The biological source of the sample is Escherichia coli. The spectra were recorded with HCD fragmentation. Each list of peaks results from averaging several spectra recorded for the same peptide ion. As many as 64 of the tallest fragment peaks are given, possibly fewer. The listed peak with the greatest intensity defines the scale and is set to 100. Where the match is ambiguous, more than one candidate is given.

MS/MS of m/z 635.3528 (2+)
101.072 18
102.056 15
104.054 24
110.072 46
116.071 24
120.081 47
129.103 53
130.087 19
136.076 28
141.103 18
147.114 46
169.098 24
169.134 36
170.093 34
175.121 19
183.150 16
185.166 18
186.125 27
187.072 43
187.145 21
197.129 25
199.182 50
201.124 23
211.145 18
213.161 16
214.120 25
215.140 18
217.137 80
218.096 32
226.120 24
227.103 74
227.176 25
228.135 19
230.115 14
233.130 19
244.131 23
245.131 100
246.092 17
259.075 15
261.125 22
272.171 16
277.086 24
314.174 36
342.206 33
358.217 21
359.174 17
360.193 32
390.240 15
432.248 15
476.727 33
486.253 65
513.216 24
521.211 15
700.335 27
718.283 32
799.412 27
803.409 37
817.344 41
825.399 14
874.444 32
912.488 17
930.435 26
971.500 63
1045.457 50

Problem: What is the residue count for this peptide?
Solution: A total of 11 residues.

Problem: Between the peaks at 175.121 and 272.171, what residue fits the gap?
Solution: The interval measures 97.050 and matches proline (P), residue mass 97.053.

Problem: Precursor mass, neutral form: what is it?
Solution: Subtract 1.00728 from the m/z and multiply the result by 2: 1268.691 Da.

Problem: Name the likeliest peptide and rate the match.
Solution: LMLLVQGDQPR
Confidence: 0.99

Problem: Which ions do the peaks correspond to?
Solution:
- b2, 245.131
- a2, 217.137
- y7, 799.412
- y6, 700.335
- imm(M), 104.054
- b3, 358.217
- y1, 175.121
- imm(Q), 101.072
- y8, 912.488
- y2, 272.171

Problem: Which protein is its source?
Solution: ATP-dependent DNA helicase DinG (dinG, P27296), residues 559 to 569.